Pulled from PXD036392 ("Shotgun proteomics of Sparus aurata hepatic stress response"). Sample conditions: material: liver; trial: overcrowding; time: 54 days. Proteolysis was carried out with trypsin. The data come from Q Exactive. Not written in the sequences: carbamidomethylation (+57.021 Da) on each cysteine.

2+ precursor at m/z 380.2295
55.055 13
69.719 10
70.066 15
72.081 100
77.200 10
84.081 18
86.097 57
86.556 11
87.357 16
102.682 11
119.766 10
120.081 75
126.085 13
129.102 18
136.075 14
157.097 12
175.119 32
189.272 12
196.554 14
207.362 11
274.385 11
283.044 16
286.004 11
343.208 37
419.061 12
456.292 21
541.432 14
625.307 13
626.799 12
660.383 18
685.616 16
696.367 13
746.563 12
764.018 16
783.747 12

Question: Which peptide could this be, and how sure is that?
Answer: VGFLPAR
Estimated confidence: 98%

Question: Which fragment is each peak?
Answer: 72.08 (imm V) | 120.08 (imm F) | 86.10 (imm L/I) | 343.21 (y3) | 175.12 (y1) | 456.29 (y4) | 129.10 (a2) | 660.38 (y6) | 70.07 (imm P) | 157.10 (b2)

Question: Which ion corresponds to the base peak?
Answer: At m/z 72.081: imm V, corresponding to the immonium ion of valine.

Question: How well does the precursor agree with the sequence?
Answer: Theory gives m/z 380.2292; the error is then +0.7 ppm.

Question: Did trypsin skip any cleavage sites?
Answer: No.